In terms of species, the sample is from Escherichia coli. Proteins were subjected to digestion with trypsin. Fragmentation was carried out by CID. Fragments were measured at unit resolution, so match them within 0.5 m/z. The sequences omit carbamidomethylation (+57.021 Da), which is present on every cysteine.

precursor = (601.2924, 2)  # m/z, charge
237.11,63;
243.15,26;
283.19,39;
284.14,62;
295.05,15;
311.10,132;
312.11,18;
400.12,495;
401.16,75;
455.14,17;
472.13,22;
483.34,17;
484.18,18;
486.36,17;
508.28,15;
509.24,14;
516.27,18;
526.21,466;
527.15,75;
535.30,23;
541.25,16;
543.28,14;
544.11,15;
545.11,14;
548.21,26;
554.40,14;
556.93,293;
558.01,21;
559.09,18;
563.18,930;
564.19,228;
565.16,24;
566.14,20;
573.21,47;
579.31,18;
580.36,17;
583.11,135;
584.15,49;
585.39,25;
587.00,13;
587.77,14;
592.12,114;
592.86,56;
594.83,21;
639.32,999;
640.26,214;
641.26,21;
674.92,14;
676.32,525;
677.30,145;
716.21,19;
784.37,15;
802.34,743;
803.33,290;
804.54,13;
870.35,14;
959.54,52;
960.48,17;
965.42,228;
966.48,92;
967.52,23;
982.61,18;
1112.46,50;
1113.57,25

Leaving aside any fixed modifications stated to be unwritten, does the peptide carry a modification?
No, nothing to report.

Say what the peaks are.
y2 +FA = 237.11, y3 +Y = 400.12, y4 +Y = 563.18, y5 +L = 676.32, y8 +PGE = 959.54, b2 +LE = 243.15, b5 +PGE = 526.21, b6 +L = 639.32, b7 +Y = 802.34, b8 +Y = 965.42, b9 +F = 1112.46, precursor-18^2 = 592.12, y3 isotope = 401.16, b5 isotope = 527.15, y4 isotope = 564.19, b6 isotope = 640.26, y5 isotope = 677.30, b7 isotope = 803.33, y8 isotope = 960.48, b8 isotope = 966.48, b9 isotope = 1113.57

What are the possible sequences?
LEPGELYYFA
Reliability: 0.99

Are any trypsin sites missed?
Missed cleavages: none.